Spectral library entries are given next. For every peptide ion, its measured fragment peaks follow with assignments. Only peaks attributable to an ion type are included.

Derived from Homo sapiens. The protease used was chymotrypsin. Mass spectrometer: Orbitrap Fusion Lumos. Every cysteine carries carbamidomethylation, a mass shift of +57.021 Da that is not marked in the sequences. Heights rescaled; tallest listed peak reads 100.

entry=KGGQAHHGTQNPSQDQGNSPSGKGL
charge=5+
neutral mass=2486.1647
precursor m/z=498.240
#m/z (Th)	Intensity (%)	label
101.072	14	immonium Q
110.072	19	immonium H
157.098	14	PS-CO internal
172.072	5	GN internal
185.093	12	PS internal
186.125	22	b2
216.098	5	SQ internal
243.109	6	QN internal
244.093	11	QD internal
273.156	9	SGK internal
279.667	41	y6^2
314.179	6	y7-H2O^2
317.220	9	y3
323.182	6	y7^2
330.181	5	SGKG internal
370.212	15	PSGK internal
372.849	8	b11^3
374.242	13	y4
387.195	6	b8^2
427.228	8	PSGKG internal
428.185	8	PSQD internal
428.714	8	b9-H2O^2
437.721	11	b9^2
443.260	5	y5-H2O
461.274	31	y5
492.743	9	b10-H2O^2
501.749	23	b10^2
540.318	6	y6-H2O
549.765	7	b11-H2O^2
550.260	30	b11-NH3^2
558.328	56	y6
558.771	100	b11^2
579.303	15	b6
645.363	10	y7
650.814	7	b13^2
651.308	7	b13^2+i
716.362	11	b7
772.353	6	b15^2
ID confidence: confident, 99%

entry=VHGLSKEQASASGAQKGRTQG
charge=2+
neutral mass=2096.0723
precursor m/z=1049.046
#m/z (Th)	Intensity (%)	label
209.140	23	a2
237.135	95	b2
294.157	90	b3
379.246	26	a4
407.241	39	b4
622.372	24	b6
646.371	23	y6
733.396	34	b7-H2O
845.926	21	y17^2
902.474	35	y9
930.967	100	y19^2
999.511	62	y20^2
1040.045	62	parent-H2O^2
1060.574	23	y11
1218.635	43	y13
1346.706	41	y14
1475.728	54	y15
1603.834	21	y16
1860.967	25	y19
ID confidence: confident, 99%

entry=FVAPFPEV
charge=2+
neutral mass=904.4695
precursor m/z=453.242
#m/z (Th)	Intensity (%)	label
102.056	13	immonium E
118.087	66	y1
120.082	93	immonium F
141.103	7	AP-CO internal
169.098	24	AP internal
199.109	33	PE-CO internal
217.135	63	PF-CO internal
219.150	72	a2
227.104	100	PE internal
229.120	39	y2-H2O
245.130	61	PF internal
247.147	41	b2
268.166	3	VAP internal
300.174	3	b3-H2O
316.167	38	APF internal
318.183	27	b3
326.173	22	y3-H2O
342.182	4	PFP internal
344.184	85	y3
374.173	12	FPE internal
387.242	8	a4
413.220	4	APFP internal
415.236	28	b4
471.226	22	PFPE internal
473.243	3	y4-H2O
534.310	31	a5
562.305	51	b5
588.309	5	y5
788.402	3	b7
ID confidence: confident, 99%